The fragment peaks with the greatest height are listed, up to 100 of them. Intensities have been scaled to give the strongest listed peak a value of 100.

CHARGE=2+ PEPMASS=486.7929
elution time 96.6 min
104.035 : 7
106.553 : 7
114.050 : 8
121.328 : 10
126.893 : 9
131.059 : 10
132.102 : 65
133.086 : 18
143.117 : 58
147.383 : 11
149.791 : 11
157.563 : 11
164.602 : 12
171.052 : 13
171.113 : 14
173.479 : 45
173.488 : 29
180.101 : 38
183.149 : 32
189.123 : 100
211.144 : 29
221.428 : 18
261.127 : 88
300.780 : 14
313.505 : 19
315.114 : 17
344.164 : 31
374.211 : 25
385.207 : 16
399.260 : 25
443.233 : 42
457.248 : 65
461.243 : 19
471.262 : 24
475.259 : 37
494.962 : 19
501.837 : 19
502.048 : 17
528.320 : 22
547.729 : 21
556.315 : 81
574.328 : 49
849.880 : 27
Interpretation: LM[Oxidation]ITVPIGL, very strong
Formula: C45H81N9O12S | Calculated mass: 971.5725 Da | Mass error: -1.3 ppm | Explained intensity: 51% | Organism: Homo sapiens | Order not fixed by the main ion series: L1-M2, P6-I7
Annotation:
132.102  y1
171.113  y2-H2O
183.149  PI-CO internal
189.123  y2
211.144  PI internal
261.127  b2
374.211  b3
399.260  y4
457.248  b4-H2O
461.243  M[Oxidation]ITV internal
475.259  b4
556.315  b5-H2O
574.328  b5

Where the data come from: The biological source of the sample is Homo sapiens. Experimental condition: run type: fraction series; strain: SK-N-MC expressing HLA-A*02:01; material: cells; health: Ewing sarcoma; treatment: untreated; extract: HLA class I peptides (bb7.2 immunoprecipitation); fraction: 10. The experiment did not involve protease digestion of the sample. The peptides were measured on Orbitrap Fusion.